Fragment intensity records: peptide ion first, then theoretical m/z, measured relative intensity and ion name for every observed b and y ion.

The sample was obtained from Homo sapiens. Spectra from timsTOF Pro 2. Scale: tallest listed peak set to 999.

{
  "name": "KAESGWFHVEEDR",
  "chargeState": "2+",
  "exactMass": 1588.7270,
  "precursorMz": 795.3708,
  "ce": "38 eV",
  "peakList": [[548.231, 999, "y4"], [647.299, 557, "y5"], [659.315, 672, "b6"], [784.358, 502, "y6"], [931.427, 394, "y7"], [943.442, 520, "b8"], [1042.510, 242, "b9"], [1117.506, 454, "y8"], [1300.596, 357, "b11"], [1415.623, 618, "b12"]]
}

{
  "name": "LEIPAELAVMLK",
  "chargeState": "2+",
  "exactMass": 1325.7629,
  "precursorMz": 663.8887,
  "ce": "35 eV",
  "peakList": [[243.134, 364, "b2"], [356.218, 527, "b3"], [453.271, 456, "b4"], [490.306, 901, "y4"], [561.343, 999, "y5"], [674.427, 461, "y6"], [803.470, 304, "y7"], [874.507, 782, "y8"], [971.559, 928, "y9"], [1067.581, 440, "b10"], [1084.643, 141, "y10"]]
}

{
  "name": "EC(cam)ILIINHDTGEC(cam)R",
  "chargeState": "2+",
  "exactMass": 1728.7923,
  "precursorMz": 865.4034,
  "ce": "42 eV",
  "peakList": [[290.081, 767, "b2"], [403.165, 522, "b3"], [629.333, 438, "b5"], [874.347, 999, "y7"], [988.390, 625, "y8"], [1101.474, 470, "y9"], [1214.558, 342, "y10"], [1440.726, 342, "y12"]]
}

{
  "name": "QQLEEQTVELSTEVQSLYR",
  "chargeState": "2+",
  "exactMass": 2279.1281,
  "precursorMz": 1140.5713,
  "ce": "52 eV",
  "peakList": [[257.124, 831, "b2"], [370.208, 595, "b3"], [538.298, 999, "y4"], [628.294, 259, "b5"], [666.357, 286, "y5"], [756.352, 327, "b6"], [765.425, 527, "y6"], [894.468, 268, "y7"], [956.468, 781, "b8"], [995.516, 540, "y8"], [1082.548, 640, "y9"], [1195.632, 114, "y10"], [1198.595, 300, "b10"], [1285.627, 295, "b11"], [1324.674, 272, "y11"]]
}

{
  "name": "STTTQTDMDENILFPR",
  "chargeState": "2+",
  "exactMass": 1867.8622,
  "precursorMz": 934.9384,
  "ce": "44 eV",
  "peakList": [[419.240, 908, "y3"], [519.241, 646, "b5"], [532.324, 215, "y4"], [620.289, 542, "b6"], [645.408, 829, "y5"], [735.316, 581, "b7"], [866.356, 366, "b8"], [888.494, 999, "y7"], [1003.521, 692, "y8"], [1249.588, 490, "y10"], [1350.636, 496, "y11"], [1478.694, 424, "y12"]]
}